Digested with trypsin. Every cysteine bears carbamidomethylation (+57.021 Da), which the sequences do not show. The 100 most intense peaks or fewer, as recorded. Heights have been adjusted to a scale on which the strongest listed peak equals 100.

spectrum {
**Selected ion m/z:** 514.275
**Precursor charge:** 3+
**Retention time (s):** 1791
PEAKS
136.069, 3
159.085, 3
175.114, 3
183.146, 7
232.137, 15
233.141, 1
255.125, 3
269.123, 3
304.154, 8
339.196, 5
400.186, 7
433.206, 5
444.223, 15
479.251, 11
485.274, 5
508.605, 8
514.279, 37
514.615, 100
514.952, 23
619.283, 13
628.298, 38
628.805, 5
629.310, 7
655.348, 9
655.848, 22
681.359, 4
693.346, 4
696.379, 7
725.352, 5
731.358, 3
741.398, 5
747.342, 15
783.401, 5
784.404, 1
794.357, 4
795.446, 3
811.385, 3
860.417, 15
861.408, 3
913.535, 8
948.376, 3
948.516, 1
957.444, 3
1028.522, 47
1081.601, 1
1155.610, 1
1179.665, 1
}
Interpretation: RGGELDISLRPDGR (99%)
Modified residues: none; Monoisotopic mass: 1539.8118 Da; Share of listed intensity explained: 48%; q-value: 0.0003; Observed mass: 1539.803 Da
Assignments: y1 (175.114) | y2 (232.137) | y2 iso1 (233.141) | b4 (400.186) | y4 (444.223) | parent-NH3^3 (508.605) | parent^3 (514.279) | b6 (628.298) | b6 iso1 (629.310) | b12^2 (655.348) | y12-NH3^2 (655.848) | y6-NH3 (696.379) | b7 (741.398) | y7-NH3 (783.401) | y7-NH3 iso1 (784.404) | b8-NH3 (811.385) | y8 (913.535) | y9 (1028.522)